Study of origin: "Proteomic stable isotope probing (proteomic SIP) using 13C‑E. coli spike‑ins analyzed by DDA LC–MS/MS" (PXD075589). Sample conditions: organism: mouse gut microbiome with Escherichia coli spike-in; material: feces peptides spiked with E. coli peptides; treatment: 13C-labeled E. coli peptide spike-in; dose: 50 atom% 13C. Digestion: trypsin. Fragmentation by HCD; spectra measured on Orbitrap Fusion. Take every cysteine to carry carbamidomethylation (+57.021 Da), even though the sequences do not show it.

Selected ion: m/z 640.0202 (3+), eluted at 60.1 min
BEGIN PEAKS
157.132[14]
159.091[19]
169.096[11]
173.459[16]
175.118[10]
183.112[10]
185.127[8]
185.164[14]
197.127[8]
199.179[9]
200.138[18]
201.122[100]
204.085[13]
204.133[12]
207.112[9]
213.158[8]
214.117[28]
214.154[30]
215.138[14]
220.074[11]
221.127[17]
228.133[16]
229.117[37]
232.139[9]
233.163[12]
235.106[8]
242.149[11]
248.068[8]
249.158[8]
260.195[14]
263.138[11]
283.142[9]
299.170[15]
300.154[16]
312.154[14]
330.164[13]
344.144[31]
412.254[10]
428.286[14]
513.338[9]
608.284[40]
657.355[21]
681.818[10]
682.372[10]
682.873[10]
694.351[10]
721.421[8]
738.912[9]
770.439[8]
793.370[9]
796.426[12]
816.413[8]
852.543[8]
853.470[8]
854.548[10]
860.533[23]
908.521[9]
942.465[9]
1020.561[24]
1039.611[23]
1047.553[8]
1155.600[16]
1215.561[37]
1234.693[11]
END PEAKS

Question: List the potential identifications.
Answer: AAALDIETICPLHGPVLK 99%

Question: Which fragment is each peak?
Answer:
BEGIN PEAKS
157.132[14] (?)
159.091[19] (?)
169.096[11] (?)
173.459[16] (?)
175.118[10] (?)
183.112[10] (?)
185.127[8] (?)
185.164[14] (?)
197.127[8] (?)
199.179[9] (?)
200.138[18] (?)
201.122[100] (?)
204.085[13] (?)
204.133[12] (?)
207.112[9] (?)
213.158[8] (?)
214.117[28] (b3)
214.154[30] (?)
215.138[14] (?)
220.074[11] (?)
221.127[17] (?)
228.133[16] (?)
229.117[37] (?)
232.139[9] (?)
233.163[12] (?)
235.106[8] (?)
242.149[11] (?)
248.068[8] (?)
249.158[8] (?)
260.195[14] (y2)
263.138[11] (?)
283.142[9] (?)
299.170[15] (?)
300.154[16] (?)
312.154[14] (?)
330.164[13] (?)
344.144[31] (?)
412.254[10] (?)
428.286[14] (?)
513.338[9] (y5)
608.284[40] (?)
657.355[21] (?)
681.818[10] (?)
682.372[10] (y12²⁺)
682.873[10] (y12²⁺ iso1)
694.351[10] (b13-H2O²⁺)
721.421[8] (?)
738.912[9] (y13²⁺)
770.439[8] (?)
793.370[9] (?)
796.426[12] (y14²⁺)
816.413[8] (?)
852.543[8] (?)
853.470[8] (?)
854.548[10] (?)
860.533[23] (y8)
908.521[9] (?)
942.465[9] (?)
1020.561[24] (y9)
1039.611[23] (?)
1047.553[8] (?)
1155.600[16] (?)
1215.561[37] (?)
1234.693[11] (y11)
END PEAKS